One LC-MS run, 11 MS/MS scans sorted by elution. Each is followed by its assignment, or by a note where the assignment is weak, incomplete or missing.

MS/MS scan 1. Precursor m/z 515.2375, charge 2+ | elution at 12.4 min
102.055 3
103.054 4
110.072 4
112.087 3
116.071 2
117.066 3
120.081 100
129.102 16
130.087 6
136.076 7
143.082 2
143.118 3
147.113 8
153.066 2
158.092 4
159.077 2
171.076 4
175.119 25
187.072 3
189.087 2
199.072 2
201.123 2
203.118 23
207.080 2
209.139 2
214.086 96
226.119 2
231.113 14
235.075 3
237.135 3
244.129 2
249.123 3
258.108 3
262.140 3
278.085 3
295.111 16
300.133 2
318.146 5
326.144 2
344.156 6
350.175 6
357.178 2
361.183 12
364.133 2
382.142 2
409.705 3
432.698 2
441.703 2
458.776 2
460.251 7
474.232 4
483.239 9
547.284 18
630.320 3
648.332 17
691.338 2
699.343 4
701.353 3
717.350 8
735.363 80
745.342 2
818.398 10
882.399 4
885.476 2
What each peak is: nothing assigned
Rank 1: unknown

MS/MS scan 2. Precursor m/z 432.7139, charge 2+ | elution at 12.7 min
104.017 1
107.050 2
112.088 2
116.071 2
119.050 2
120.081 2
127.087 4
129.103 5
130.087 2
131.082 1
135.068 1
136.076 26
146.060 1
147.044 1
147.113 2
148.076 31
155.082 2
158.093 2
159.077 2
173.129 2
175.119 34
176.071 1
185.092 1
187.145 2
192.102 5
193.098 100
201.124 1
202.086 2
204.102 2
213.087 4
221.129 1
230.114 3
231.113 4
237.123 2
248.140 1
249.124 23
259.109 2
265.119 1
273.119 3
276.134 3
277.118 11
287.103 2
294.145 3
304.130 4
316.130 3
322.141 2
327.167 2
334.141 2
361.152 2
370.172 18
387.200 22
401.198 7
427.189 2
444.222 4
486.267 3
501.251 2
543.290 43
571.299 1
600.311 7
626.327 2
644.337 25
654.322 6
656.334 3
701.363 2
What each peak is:
193.098,a1
543.290,y5
175.119,y1
136.076,Imm-Y
644.337,y6
387.200,y3
370.172,y3-NH3
304.130,b2-H2O
213.087,int(PD)
294.145,a2
273.119,y2-NH3
486.267,y4
158.093,y1-NH3
112.088,Imm-R-NH3
322.141,b2
361.152,b3-H2O
626.327,y6-H2O
159.077,int(TG)
131.082,int(TG-CO)
185.092,int(PD-CO)
Rank 1: (cam)-YTGVPDR (70%); alternatively none of these (30%)

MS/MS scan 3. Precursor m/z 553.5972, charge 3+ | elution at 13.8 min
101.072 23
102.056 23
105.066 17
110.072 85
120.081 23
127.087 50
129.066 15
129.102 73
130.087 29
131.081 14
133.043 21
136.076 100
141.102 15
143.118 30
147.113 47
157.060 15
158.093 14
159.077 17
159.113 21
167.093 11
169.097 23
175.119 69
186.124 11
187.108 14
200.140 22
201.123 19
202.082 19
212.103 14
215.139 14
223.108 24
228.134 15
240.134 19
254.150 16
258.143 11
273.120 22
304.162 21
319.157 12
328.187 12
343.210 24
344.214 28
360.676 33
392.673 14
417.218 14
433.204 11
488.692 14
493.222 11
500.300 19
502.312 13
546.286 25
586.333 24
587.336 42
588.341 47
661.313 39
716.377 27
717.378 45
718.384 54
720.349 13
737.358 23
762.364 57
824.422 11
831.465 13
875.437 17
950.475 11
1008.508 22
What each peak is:
110.072,Imm-H
175.119,y1
762.364,y6
661.313,y5
546.286,y4
102.056,Imm-E
304.162,y2
875.437,y7
158.093,y1-NH3
392.673,b6^2
319.157,b5^2
433.204,y3
Rank 1: NKH(cam)EAM(ox)ITDLEER (35%); alternatively NKHE(cam)AM(ox)ITDLEER (20%); alternatively NK(cam)HEAM(ox)ITDLEER (10%); alternatively (cam)-NKHEAM(ox)ITDLEER (10%); alternatively none of these (25%)
These differ only in where the modification sits.

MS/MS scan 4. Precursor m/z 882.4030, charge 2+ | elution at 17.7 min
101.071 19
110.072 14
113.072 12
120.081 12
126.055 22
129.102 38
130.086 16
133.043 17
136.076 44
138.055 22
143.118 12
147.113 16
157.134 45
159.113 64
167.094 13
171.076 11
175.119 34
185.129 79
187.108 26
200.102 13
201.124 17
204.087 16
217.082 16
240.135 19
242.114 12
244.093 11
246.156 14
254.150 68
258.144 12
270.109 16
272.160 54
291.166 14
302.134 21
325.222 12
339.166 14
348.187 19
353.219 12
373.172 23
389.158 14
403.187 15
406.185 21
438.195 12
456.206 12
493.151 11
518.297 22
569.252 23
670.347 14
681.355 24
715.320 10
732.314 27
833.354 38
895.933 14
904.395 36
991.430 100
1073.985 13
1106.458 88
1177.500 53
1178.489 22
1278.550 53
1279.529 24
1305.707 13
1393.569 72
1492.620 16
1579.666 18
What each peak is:
991.430,y8
1106.458,y9
185.129,b2
1393.569,y12
254.150,b3-H2O
159.113,int(SV-CO)
272.160,b3
1278.550,y11
1177.500,y10
157.134,a2
136.076,Imm-Y
833.354,y6
904.395,y7
175.119,y1
732.314,y5
187.108,int(SV)
569.252,y4
373.172,int(ASVD)
406.185,y3
302.134,int(SVD)
240.135,int(ASV-H2O)
1579.666,y14
133.043,Imm-C(cam)
1492.620,y13
217.082,int(DT)
389.158,y3-NH3
246.156,y2
353.219,b4-H2O
258.144,int(ASV)
Rank 1: IASVDTADSATYYC(cam)AR (75%); alternatively none of these (25%)

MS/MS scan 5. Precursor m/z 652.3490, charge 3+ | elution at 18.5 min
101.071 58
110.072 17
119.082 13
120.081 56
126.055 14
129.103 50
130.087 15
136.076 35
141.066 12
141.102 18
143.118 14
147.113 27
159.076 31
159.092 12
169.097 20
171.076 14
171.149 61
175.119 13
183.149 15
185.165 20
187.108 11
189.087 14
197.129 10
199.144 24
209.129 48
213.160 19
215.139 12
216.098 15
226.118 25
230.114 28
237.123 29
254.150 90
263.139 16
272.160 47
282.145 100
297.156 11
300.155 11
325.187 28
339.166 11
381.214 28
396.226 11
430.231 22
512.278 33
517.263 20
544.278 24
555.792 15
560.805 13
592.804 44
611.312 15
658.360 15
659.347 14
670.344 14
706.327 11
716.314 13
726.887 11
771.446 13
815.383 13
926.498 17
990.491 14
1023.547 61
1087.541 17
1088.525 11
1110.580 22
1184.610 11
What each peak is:
101.071,Imm-Q
129.103,y1-H2O
592.804,y10^2
136.076,Imm-Y
147.113,y1
544.278,y9^2
169.097,b2
141.102,a2
1087.541,y9
658.360,b6
130.087,y1-NH3
990.491,y8
771.446,b7
297.156,b3
1184.610,y10
396.226,b4
Rank 1: APQVYVLPPPAEEM(cam)TKK (20%); alternatively APQVYVLPPPAE(cam)EMTKK (20%); alternatively APQVYVLPPPAEE(cam)MTKK (20%); alternatively APQVYVLPPPAEEMTK(cam)K (10%); alternatively none of these (30%)
These differ only in where the modification sits.

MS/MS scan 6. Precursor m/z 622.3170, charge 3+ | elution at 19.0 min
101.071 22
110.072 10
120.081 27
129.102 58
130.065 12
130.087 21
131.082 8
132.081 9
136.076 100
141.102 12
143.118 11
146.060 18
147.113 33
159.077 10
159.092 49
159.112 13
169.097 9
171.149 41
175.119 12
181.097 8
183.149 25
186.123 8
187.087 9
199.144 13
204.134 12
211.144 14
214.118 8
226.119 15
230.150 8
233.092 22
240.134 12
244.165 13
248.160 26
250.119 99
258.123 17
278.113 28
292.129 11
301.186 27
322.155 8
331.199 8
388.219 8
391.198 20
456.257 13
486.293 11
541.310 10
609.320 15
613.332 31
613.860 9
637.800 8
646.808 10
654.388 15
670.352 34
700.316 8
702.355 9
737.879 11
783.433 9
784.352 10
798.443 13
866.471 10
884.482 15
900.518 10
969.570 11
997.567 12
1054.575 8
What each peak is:
136.076,Imm-Y
250.119,a2
129.102,y1-H2O
159.092,Imm-W
147.113,y1
613.332,y6
278.113,b2
101.071,Imm-Q
130.087,y1-NH3
391.198,b3
609.320,y10^2
798.443,y7
244.165,y2
737.879,y12^2
702.355,y11^2
1054.575,y9
331.199,y3
Rank 1: NYLAWYQQK(cam)PGQSPK (65%); alternatively none of these (35%)

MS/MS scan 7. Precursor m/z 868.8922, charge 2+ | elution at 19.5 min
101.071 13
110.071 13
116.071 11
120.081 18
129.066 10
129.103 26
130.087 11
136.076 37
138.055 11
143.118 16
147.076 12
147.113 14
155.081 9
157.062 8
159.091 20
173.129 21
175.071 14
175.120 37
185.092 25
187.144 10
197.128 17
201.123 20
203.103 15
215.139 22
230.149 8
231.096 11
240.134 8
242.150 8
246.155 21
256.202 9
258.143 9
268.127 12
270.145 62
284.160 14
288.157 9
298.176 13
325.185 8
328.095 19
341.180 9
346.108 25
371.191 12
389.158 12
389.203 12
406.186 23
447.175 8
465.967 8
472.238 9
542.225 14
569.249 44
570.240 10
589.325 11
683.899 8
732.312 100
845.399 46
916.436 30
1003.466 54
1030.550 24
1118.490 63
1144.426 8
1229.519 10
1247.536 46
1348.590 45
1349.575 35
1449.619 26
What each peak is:
732.312,y5
1118.490,y9
270.145,b3-H2O
1003.466,y8
845.399,y6
1247.536,y10
1348.590,y11
569.249,y4
136.076,Imm-Y
175.120,y1
916.436,y7
1449.619,y12
185.092,int(TT-H2O)
406.186,y3
215.139,int(LT)
173.129,int(SL-CO)
246.155,y2
201.123,int(SL)
197.128,int(LT-H2O)
203.103,int(TT)
175.071,b2
389.203,b4
147.076,a2
389.158,y3-NH3
371.191,b4-H2O
231.096,int(TE)
1229.519,y10-H2O
187.144,int(LT-CO)
472.238,b5-H2O
288.157,b3
157.062,b2-H2O
447.175,int(TTED)
Rank 1: SSLTTEDSAIYYC(cam)AR (99%)
Residues whose order the peaks leave open: none

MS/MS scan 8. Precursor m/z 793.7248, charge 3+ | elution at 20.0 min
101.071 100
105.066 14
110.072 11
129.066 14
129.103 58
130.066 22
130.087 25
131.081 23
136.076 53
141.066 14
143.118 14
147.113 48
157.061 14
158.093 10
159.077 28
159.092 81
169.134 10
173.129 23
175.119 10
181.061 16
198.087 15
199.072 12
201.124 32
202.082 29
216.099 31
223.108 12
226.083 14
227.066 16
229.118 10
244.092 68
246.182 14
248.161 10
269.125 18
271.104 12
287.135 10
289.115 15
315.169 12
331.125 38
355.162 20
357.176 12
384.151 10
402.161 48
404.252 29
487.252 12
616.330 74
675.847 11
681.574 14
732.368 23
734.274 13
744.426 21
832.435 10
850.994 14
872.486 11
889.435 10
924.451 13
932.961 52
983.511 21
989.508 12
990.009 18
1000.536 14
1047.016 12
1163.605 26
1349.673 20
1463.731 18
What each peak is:
101.071,Imm-Q
159.092,Imm-W
616.330,y6
244.092,int(QD)
129.103,y1-H2O
136.076,Imm-Y
932.961,y16^2
402.161,b4
147.113,y1
331.125,int(SQD)
201.124,int(IS)
216.099,int(SQ)
404.252,y4
202.082,int(SN)
159.077,b2
1163.605,y10
130.087,y1-NH3
131.081,a2
173.129,int(IS-CO)
732.368,y12^2
744.426,y7
983.511,y9-NH3
1349.673,y11
1463.731,y12
269.125,b3-H2O
990.009,y17^2 iso1
289.115,int(SNS)
198.087,int(SQ-H2O)
1000.536,y9
141.066,b2-H2O
246.182,y2
924.451,y16-NH3^2
357.176,int(QDI)
271.104,int(SNS-H2O)
989.508,y17^2
1047.016,y18^2
315.169,int(ISN)
872.486,y8
889.435,y15^2
229.118,int(DI)
832.435,y14^2
287.135,b3
384.151,b4-H2O
Rank 1: ASQDISNSLNWYQQKPDGTVK (75%); alternatively none of these (25%)

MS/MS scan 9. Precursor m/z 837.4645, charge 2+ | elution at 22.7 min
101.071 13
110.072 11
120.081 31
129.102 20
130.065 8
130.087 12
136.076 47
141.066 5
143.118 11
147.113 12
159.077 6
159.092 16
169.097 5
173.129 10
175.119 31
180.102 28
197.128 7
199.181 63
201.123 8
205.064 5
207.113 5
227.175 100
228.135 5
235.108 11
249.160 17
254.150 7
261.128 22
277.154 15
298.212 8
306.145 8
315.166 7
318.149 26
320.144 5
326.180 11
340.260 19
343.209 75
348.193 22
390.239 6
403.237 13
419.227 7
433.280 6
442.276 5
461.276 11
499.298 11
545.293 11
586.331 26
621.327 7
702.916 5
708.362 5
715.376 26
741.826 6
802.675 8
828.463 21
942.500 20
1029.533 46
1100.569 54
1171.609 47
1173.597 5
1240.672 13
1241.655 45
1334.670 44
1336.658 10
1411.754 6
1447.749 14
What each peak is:
227.175,b2
343.209,y3
199.181,a2
1100.569,y11
1171.609,y12
136.076,Imm-Y
1029.533,y10
1334.670,y13
175.119,y1
586.331,y6
715.376,y7
348.193,int(IYA)
828.463,y8
942.500,y9
340.260,b3
249.160,int(IY-CO)
277.154,int(IY)
1447.749,y14
499.298,y5
326.180,y3-NH3
461.276,int(LIYA)
235.108,int(YA)
306.145,int(YAA)
254.150,int(GVP)
419.227,int(IYAA)
315.166,int(SNL)
197.128,int(VP)
159.077,int(AS)
390.239,int(LIY)
1411.754,b14-NH3
228.135,int(NL)
169.097,int(PA)
207.113,int(YA-CO)
442.276,y4
141.066,int(AS-H2O)
Rank 1: LLIYAASNLESGVPAR (75%); alternatively none of these (25%)

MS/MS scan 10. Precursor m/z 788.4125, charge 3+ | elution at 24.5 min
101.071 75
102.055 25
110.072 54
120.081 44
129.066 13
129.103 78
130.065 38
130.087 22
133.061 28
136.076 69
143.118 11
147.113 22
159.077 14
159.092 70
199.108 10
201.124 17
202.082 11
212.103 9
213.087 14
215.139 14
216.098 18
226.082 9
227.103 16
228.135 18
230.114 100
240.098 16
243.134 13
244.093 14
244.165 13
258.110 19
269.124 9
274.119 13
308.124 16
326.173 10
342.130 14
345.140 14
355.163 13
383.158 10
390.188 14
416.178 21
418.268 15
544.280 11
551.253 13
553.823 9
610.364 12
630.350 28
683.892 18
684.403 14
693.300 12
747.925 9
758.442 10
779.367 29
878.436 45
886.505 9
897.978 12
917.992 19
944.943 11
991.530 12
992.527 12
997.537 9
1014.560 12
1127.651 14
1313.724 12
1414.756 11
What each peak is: nothing assigned
Rank 1: unidentified

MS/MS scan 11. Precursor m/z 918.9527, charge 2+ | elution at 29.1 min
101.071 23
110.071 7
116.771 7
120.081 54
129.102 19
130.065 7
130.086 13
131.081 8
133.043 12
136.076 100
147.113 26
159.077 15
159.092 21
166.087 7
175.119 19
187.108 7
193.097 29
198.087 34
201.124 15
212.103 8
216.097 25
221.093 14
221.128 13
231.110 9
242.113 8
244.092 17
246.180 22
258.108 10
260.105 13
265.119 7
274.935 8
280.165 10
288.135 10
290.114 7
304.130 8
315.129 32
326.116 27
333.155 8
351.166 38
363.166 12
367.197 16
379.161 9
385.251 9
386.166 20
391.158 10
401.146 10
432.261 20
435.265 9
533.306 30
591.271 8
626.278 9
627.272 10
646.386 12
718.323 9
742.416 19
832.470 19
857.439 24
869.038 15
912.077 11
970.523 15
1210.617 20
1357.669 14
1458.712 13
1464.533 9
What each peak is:
136.076,Imm-Y
120.081,Imm-F
351.166,a4
198.087,b3-H2O
147.113,y1
216.097,b3
246.180,y2
159.092,Imm-W
1210.617,y9
432.261,y3
129.102,y1-H2O
159.077,b2
1357.669,y10
1458.712,y11
130.086,y1-NH3
627.272,b6
379.161,b4
131.081,a2
110.071,Imm-H
Rank 1: ASGYTFTEYIIHWVK with a sodium ion in place of a proton (+21.982 Da) (unlocalised) (85%); alternatively ASGYTFTSYWINWIK (5%)
More than one sequence is compatible with the scan.

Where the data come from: The peptides result from digestion with trypsin. Run on Q Exactive HF, fragmented with HCD.